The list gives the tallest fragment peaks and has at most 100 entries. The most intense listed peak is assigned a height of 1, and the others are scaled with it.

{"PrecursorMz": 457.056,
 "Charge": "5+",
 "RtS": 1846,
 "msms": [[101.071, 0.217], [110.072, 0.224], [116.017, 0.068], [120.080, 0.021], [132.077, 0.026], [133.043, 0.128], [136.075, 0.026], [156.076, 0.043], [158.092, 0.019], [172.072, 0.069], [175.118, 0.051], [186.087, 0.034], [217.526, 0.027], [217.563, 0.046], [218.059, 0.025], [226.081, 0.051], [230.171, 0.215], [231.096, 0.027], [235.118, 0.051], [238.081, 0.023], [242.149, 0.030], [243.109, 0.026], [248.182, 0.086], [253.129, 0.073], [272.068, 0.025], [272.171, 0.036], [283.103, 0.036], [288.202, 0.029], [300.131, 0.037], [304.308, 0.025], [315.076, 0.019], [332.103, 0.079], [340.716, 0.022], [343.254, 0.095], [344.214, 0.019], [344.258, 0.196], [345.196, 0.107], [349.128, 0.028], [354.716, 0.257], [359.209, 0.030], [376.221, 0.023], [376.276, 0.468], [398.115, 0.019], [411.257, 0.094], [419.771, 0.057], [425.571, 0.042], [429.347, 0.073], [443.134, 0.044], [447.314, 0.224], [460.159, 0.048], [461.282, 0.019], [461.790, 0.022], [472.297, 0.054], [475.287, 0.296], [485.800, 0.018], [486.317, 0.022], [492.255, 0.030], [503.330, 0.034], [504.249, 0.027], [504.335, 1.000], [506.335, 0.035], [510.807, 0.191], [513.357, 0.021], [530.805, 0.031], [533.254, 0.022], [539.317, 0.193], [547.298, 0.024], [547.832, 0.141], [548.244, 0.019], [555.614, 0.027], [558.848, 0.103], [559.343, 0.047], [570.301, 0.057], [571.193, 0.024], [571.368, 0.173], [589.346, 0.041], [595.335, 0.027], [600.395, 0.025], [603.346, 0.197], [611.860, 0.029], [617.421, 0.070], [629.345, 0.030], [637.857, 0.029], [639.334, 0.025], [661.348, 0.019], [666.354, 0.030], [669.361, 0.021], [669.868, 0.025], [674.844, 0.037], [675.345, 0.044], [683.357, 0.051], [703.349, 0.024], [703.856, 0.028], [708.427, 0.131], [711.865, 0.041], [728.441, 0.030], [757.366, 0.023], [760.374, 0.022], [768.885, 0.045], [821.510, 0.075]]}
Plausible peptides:
* (tmt)-EIVHIQAGQC(cam)GNQIGAK(tmt) | low, 50%
* (tmt)-EIVHLQAGQC(cam)GNQIGAK(tmt) | low, 50%
The sequence fits with Ile and with Leu.
Precursor neutral mass: 2280.244 Da
Interpreted peaks (top candidate): 504.34 (y3) | 376.28 (y1) | 475.29 (b6²⁺) | 354.72 (b4²⁺) | 447.31 (y2) | 110.07 (Imm-H) | 101.07 (Imm-Q) | 230.17 (cleaved tag) | 603.35 (b9²⁺) | 539.32 (b8²⁺) | 510.81 (b7²⁺) | 571.37 (b3) | 708.43 (b4) | 133.04 (Imm-C(cam)) | 411.26 (b5²⁺) | 332.10 (int. C(cam)GN) | 821.51 (b5) | 617.42 (y4) | 172.07 (int. GN) | 472.30 (b2) | 683.36 (b10²⁺) | 460.16 (int. QC(cam)GN) | 768.89 (b12²⁺) | 675.35 (b10-NH3²⁺+i) | 711.87 (b11²⁺) | 674.84 (b10-NH3²⁺) | 300.13 (int. GNQ) | 186.09 (int. GQ) | 530.81 (b8-NH3²⁺) | 242.15 (int. IQ) | 359.21 (b1) | 243.11 (int. NQ) | 600.40 (y4-NH3) | 218.06 (int. C(cam)G) | 760.37 (b12-NH3²⁺) | 158.09 (int. GQ-CO)

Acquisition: Biological source: Rattus norvegicus. Enzyme used for proteolysis: trypsin. Which instrument and fragmentation? Q Exactive HF and HCD.